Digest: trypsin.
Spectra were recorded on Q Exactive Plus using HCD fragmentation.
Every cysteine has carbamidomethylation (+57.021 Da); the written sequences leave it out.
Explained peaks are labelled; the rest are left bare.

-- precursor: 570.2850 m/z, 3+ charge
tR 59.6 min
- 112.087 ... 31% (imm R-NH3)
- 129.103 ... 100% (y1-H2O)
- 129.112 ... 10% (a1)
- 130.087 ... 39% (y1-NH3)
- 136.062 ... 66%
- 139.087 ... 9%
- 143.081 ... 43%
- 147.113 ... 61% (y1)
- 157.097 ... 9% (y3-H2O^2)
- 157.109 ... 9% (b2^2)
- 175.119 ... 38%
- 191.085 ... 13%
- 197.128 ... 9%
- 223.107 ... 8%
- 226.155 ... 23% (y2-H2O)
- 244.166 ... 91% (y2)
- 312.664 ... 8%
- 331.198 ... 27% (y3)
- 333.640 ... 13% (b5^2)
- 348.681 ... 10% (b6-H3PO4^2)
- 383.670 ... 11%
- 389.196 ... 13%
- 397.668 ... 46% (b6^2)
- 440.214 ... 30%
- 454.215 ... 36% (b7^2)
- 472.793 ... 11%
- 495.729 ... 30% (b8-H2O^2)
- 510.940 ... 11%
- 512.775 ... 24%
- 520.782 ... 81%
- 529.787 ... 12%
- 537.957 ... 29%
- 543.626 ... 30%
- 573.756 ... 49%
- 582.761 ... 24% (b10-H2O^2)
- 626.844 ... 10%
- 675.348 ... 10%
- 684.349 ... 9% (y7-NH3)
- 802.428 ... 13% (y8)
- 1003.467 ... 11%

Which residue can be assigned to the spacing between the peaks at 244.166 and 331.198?
The distance between the peaks is 87.032, which fits the residue mass of serine (S), 87.032.

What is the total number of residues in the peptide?
The peptide is 15 residues long.

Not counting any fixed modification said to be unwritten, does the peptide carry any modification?
Yes, list phosphorylation on S3.

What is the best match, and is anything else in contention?
RRS[+79.9663]GEQITSSPVSPK
P(correct): 99%
Could also be: nothing close

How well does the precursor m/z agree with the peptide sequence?
The calculated m/z comes out at 570.2841, for an error of +1.6 ppm.

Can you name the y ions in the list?
y1, y2, y3 and y8.

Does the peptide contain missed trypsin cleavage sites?
The count is 2, after R1 and R2.